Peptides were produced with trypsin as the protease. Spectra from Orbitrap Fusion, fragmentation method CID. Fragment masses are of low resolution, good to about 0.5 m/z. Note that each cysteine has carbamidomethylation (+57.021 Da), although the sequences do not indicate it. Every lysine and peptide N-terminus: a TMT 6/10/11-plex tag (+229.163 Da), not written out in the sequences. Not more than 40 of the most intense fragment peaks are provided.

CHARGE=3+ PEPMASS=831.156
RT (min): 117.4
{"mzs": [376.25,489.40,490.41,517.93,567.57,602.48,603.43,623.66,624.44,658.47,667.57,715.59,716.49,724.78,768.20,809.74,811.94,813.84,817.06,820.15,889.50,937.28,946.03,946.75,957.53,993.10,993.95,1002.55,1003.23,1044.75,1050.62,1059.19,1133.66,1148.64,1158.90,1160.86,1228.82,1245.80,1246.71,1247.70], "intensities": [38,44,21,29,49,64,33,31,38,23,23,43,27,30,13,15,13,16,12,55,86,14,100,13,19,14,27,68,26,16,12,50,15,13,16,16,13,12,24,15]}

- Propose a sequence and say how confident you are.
  KDSNMVLSNSNQLLLK (confidence 99%)

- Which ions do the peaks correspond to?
  1002.55: b14²⁺
602.48: y3
567.57: b6²⁺
489.40: y2
715.59: y4
376.25: y1
603.43: y3+i
623.66: y9²⁺
724.78: b9²⁺
517.93: b5²⁺
1246.71: b7
667.57: b8²⁺
658.47: b8-H2O²⁺
957.53: y6
1044.75: y7
1133.66: b6
1247.70: b7+i
993.10: b14-H2O²⁺
768.20: b10²⁺
1228.82: b7-H2O or y9-NH3
1245.80: y9

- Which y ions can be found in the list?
  y1, y2, y3, y4, y6, y7 and y9.

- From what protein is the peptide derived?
  Kin of IRRE-like protein 1 (KIRREL1, Q96J84), residues 344 to 359.

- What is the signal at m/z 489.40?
  You are looking at y2 at m/z 489.40, which corresponds to the last 2 residues (LK), charge 1+.

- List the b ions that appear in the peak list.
  b5, b6, b7, b8, b9, b10 and b14.